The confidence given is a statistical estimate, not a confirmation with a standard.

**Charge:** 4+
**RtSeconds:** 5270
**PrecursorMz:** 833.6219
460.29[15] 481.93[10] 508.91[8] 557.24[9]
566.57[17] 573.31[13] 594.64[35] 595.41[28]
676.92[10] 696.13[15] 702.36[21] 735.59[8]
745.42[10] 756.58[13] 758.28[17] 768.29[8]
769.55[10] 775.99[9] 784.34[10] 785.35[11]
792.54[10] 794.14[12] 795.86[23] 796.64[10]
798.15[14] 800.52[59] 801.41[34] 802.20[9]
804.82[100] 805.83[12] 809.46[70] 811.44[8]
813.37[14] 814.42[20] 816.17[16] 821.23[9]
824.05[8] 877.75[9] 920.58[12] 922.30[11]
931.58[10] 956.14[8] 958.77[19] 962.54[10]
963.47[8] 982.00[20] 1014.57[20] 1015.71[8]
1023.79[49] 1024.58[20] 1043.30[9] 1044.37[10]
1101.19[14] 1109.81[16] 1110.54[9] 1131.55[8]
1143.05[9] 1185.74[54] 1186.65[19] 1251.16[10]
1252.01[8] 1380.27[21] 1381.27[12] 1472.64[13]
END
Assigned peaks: 809.46 precursor-98^4, 800.52 y13^2 or b14-18^2, 1185.74 b20^2, 1023.79 b18-98^2, 594.64 y10^2, 1380.27 b23^2, 702.36 y6, 982.00 b17^2, 814.42 y7-17, 460.29 y4, 696.13 b13-98^2, 813.37 y7-18, 1101.19 y18^2, 573.31 y5, 922.30 y15^2 or b16-18^2, 481.93 y8^2, 931.58 b16^2, 1251.16 b21^2, 962.54 y8, 811.44 b7-18, 1131.55 b10
Possible peptides: {"KLES[Phospho]PPPSTNPFLEDETT[Phospho]PEMEELALEK": "75%", "KLESPPPS[Phospho]TNPFLEDETT[Phospho]PEMEELALEK": "10%"}
Source protein: Vacuolar protein sorting-associated protein 53 homolog (Vps53, Q8CCB4); Location: 374-401; Precursor neutral mass: 3330.458 Da

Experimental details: The sample was obtained from Mus musculus. The sample: material: hippocampus; time: 9 months of age; extract: TiO2-enriched phosphopeptides. Cleaved with trypsin. Precursors were fragmented using CID; instrument: LTQ Orbitrap Elite. Fragment masses are of low resolution, good to about 0.5 m/z.